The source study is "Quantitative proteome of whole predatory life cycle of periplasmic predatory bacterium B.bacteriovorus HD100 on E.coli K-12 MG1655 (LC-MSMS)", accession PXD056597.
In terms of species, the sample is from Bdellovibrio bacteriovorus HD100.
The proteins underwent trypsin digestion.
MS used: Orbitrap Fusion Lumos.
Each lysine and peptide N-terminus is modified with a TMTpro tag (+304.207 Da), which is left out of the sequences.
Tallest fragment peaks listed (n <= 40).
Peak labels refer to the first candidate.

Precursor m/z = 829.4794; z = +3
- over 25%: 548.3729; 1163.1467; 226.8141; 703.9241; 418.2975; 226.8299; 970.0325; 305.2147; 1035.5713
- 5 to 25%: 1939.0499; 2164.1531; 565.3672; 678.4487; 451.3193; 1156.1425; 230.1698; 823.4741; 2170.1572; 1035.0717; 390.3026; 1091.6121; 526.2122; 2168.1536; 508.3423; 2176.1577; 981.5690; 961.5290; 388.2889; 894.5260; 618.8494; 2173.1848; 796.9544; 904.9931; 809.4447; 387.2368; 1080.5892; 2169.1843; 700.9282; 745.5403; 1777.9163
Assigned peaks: 451.3193 (y1) | 548.3729 (y2) | 981.5690 (y6) | 703.9241 (y10++) | 796.9544 (y12++) | 904.9931 (y14++) | 961.5290 (y15++) | 1035.0717 (y16++) | 418.2975 (b1) | 565.3672 (b2) | 678.4487 (b3) | 894.5260 (b5) | 1080.5892 (b7) | 618.8494 (b8++) | 1939.0499 (b15) | 970.0325 (b15++) | 390.3026 (a1) | 823.4741 (parent-H2O+++) | 305.2147 (intact tag) | 1035.5713 (y16++ isotope)
Peptide: LFISEADRVGIGTFQPK
Probability: 99%
PTMs: only the fixed ones; Elemental formula: C102[13C]14H186N24[15N]4O31; Theoretical neutral mass: 2485.4190 Da; Precursor mass error: -1.1 ppm; Protein's organism: Bdellovibrio bacteriovorus